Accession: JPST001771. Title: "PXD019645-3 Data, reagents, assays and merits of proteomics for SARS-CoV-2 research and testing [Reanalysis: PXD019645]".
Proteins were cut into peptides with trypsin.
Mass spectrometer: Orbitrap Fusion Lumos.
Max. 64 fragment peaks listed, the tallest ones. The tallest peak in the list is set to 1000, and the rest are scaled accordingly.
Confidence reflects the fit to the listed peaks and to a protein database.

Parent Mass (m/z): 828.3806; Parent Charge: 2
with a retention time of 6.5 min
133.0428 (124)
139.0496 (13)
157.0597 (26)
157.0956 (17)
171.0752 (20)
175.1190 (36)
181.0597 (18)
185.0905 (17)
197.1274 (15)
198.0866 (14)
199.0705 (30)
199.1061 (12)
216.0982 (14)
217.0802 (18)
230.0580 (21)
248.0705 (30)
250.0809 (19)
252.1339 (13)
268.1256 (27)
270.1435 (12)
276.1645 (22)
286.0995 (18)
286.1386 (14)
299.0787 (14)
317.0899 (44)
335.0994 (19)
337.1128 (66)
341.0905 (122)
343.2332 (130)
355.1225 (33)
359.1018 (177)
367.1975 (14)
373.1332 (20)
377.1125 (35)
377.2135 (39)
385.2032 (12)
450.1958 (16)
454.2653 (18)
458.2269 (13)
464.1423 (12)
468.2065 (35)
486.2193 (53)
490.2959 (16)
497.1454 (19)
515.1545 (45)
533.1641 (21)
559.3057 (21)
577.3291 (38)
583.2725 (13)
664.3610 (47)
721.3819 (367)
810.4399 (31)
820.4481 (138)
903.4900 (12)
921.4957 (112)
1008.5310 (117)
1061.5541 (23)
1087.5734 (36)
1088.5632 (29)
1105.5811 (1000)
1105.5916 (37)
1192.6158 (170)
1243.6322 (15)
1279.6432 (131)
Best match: ESC(cam)SSPSTVGSSLTTR - confident
Modifications: carbamidomethylation on C3
Molecular formula: C64H110N20O29S
Monoisotopic mass: 1654.7468 Da
Error: -0.1 ppm
Explained intensity: 75%
Cleavages seen: 14 of 15
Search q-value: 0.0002
Measured neutral mass: 1654.747 Da
Residues the ladder does not order: E1-S2
Fragment assignments:
mz,ion
175.1190,y1+
276.1645,y2+
377.2135,y3+
490.2959,y4+
577.3291,y5+
664.3610,y6+
721.3819,y7+
820.4481,y8+
921.4957,y9+
1008.5310,y10+
1105.5811,y11+
1192.6158,y12+
1279.6432,y13+
217.0802,b2+
377.1125,b3+
464.1423,b4+
903.4900,y9-H2O+
1087.5734,y11-H2O+
1088.5632,y11-NH3+
199.0705,b2-H2O+
359.1018,b3-H2O+
533.1641,b5-H2O+
157.0956,int(VG)
185.0905,int(SP)
230.0580,int(SC(cam)-H2O)
248.0705,int(SC(cam))
286.1386,int(PST)
317.0899,int(SC(cam)S-H2O)
335.0994,int(SC(cam)S)
133.0428,C(cam) immonium